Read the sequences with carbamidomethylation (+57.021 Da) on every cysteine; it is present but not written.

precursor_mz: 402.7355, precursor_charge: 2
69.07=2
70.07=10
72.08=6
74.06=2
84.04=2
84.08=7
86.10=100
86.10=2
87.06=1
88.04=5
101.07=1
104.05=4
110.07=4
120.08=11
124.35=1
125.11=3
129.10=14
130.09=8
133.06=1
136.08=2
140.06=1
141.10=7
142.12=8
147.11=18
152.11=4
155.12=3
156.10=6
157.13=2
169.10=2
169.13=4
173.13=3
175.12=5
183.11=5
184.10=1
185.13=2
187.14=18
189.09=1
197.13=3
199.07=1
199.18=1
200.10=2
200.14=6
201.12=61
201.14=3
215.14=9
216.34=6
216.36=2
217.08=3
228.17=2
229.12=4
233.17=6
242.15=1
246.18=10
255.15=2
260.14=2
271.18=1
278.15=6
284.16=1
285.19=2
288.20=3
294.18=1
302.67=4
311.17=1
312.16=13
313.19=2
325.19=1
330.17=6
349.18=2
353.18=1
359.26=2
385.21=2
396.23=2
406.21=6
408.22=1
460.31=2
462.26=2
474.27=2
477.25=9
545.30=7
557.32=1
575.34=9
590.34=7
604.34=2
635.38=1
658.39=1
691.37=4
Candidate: LTIAGAMK - 90%; else ISPVNFK - 5%
The fragments do not clearly separate these candidates.
Modified residues: none
Elemental formula: C35H65N9O10S
Monoisotopic mass: 803.4575 Da
Precursor error: -1.3 ppm
Intensity explained: 43%
Cleavages seen: 5 of 7
Observed mass: 803.456 Da
Annotated peaks for the first candidate:
86.10,L/I immonium
187.14,a2
147.11,y1
129.10,y1-H2O
477.25,y5
215.14,b2
130.09,y1-NH3
84.08,K-NH3 immonium
590.34,y6
278.15,y2
406.21,y4
104.05,M immonium
197.13,b2-H2O
260.14,y2-H2O
74.06,T immonium
200.10,int. AGA
313.19,int. IAGA
242.15,int. IAG

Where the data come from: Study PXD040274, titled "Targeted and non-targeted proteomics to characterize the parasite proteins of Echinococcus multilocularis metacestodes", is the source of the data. Species of origin: Echinococcus multilocularis. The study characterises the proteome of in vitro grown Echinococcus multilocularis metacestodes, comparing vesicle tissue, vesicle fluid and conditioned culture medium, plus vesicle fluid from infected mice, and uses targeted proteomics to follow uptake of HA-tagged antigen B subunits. The sample: material: metacestode vesicle tissue; method: nanoLC C18, Q Exactive, data-dependent label-free. Enzymatic digestion was performed using trypsin. Fragmentation technique: HCD.